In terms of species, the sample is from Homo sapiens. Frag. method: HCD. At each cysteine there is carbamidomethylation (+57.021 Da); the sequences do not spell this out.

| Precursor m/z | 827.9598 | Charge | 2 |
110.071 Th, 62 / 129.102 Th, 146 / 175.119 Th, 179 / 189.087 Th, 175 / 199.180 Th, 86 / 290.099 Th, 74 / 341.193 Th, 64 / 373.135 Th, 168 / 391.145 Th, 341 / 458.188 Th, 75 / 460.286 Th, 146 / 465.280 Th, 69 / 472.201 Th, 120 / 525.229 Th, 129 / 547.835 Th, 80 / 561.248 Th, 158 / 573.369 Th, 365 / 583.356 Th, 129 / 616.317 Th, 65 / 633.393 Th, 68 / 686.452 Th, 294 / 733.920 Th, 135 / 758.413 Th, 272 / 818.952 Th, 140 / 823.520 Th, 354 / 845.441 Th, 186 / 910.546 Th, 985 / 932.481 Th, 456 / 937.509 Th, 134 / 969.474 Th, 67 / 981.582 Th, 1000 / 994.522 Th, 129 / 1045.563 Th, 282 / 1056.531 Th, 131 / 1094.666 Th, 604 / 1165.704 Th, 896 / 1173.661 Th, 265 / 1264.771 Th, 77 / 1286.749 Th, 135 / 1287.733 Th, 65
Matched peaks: y1+ +R 175.119 | y4+ +TAL 460.286 | y5+ +L 573.369 | y6+ +I 686.452 | y7+ +H 823.520 | y8+ +S 910.546 | y9+ +A 981.582 | y10+ +L 1094.666 | y10++ 547.835 | y11+ +A 1165.704 | y11++ 583.356 | y12+ +V 1264.771 | y14++ +SD 733.920 | b2+ +TS 189.087 | b4+ +SD 391.145 | b6+ +VA 561.248 | b10+ 969.474 | b4-H2O+ 373.135 | b5-H2O+ 472.201 | prec-H2O++ 818.952 | internal SSD 290.099 | internal HILT 465.280 | H immonium 110.071
Likeliest peptide: TSSDVALASHILTALR
Chance of being right: 0.99
Elemental formula: C71H123N21O24; Calculated mass: 1653.9050 Da; Error: +0.0 ppm; Explained intensity: 71%; Order taken from the database: T1-S2, S3-D4, T13-L15